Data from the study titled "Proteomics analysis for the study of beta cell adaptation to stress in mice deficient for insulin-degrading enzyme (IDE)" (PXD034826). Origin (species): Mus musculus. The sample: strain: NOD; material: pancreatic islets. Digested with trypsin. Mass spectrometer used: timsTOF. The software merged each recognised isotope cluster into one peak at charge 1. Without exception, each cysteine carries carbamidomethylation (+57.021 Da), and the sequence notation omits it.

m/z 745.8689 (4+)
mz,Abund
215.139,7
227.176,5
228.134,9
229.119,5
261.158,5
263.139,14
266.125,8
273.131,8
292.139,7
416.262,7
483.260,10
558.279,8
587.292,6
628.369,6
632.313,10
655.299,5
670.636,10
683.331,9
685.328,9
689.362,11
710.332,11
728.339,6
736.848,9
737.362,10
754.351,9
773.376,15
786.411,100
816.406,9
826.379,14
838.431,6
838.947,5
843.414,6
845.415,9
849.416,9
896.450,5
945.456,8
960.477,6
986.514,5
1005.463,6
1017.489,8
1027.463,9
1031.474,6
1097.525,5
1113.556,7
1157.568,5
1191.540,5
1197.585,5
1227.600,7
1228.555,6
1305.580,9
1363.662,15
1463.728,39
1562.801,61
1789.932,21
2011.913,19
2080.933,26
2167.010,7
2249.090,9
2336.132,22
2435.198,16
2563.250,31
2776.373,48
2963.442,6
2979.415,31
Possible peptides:
1) GFGGVQVSPPNENIVVHNPSRPWWER with a sodium ion in place of a proton (+21.982 Da) (unlocalised) - 0.40
Precursor neutral mass: 2979.446 Da
Peak annotations: y5 = 773.376, b20-18^2 = 1017.489, y8 = 1113.556, b12 = 1191.540, y9 = 1227.600, b13 = 1305.580, y11 = 1463.728, y12 = 1562.801, y14 = 1789.932, y18 = 2249.090, y19 = 2336.132, y20 = 2435.198, y21 = 2563.250, y24 = 2776.373